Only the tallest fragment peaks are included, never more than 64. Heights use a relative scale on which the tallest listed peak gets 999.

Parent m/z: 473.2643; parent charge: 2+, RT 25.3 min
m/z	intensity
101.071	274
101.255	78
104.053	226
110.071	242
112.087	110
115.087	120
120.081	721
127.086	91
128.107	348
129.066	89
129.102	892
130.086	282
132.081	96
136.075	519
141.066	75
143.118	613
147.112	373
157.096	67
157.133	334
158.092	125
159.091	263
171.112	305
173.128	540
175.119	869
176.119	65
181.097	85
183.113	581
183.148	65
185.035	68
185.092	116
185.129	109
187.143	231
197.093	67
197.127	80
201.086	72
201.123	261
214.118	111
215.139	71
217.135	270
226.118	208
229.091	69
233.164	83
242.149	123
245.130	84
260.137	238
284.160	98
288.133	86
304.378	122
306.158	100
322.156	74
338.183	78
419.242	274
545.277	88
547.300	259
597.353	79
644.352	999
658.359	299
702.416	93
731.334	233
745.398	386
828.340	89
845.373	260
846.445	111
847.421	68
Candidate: VTTPQLMR
Conf.: 0.99
Other possibilities: none close
Chemical formula: C40H72N12O12S
Precursor mass error: +2.9 ppm
Bonds covered: 7 of 7
Precursor neutral mass: 944.514 Da
Ions assigned: 101.071 is Imm-Q, 104.053 is Imm-M, 112.087 is Imm-R-NH3, 158.092 is y1-NH3, 173.128 is a2, 175.119 is y1, 183.113 is b2-H2O, 201.123 is b2, 284.160 is b3-H2O, 306.158 is y2, 419.242 is y3, 547.300 is y4, 644.352 is y5, 745.398 is y6, 846.445 is y7

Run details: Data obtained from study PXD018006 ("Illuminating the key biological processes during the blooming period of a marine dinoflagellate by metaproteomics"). The sample originates from Prorocentrum donghaiense. Conditions of this sample: material: cells (field phytoplankton); setting: coastal sea, dinoflagellate bloom area; extract: tryptic peptides, high-pH reversed-phase fraction. The proteins had been digested by trypsin. Which instrument and fragmentation? Q Exactive HF and HCD.